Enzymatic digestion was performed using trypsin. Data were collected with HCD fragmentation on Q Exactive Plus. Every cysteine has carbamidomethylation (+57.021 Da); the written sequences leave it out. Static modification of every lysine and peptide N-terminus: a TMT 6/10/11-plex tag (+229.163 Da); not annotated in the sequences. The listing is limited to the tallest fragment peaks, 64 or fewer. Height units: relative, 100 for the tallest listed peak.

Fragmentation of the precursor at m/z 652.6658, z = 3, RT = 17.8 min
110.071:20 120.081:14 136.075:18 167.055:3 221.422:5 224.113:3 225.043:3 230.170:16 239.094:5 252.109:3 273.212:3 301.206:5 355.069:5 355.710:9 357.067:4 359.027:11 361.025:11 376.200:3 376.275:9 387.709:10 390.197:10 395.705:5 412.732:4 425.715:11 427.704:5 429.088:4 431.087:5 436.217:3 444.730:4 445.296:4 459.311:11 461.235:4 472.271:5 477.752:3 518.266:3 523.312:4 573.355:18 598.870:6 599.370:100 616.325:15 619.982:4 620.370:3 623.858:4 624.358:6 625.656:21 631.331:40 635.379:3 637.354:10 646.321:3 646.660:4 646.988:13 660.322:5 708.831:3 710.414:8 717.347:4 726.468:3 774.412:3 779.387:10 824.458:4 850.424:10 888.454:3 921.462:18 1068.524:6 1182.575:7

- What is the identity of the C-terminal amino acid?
  Lysine (K).

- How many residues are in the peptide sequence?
  14 amino acid residues.

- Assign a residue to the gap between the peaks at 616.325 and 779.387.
  The observed gap, 163.062, agrees with the residue mass of tyrosine (Y), 163.063.

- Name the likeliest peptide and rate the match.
  - ASGGNYAAFNHNM[Oxidation]K (prob. 0.99)

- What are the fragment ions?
  110.071 [H immonium], 120.081 [F immonium], 136.075 [Y immonium], 230.170 [intact tag], 273.212 [a1], 301.206 [b1], 355.710 [y4-CH4SO++], 376.275 [y1], 387.709 [y4++], 412.732 [y5-CH4SO++], 436.217 [y5-NH3++], 444.730 [y5++], 459.311 [y2-CH4SO], 518.266 [y6++], 523.312 [y2], 573.355 [y3-CH4SO], 616.325 [b5], 631.331 [prec-CH4SO+++], 637.354 [y3], 646.660 [prec-H2O+++], 646.988 [prec-NH3+++], 660.322 [b11++], 708.831 [b12-NH3++], 710.414 [y4-CH4SO], 717.347 [b12++], 774.412 [y4], 779.387 [b6], 824.458 [y5-CH4SO], 850.424 [b7], 888.454 [y5], 921.462 [b8], 1068.524 [b9], 1182.575 [b10]

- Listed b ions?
  b1, b5, b6, b7, b8, b9, b10, b11 and b12.

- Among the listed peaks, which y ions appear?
  y1, y2, y3, y4, y5 and y6.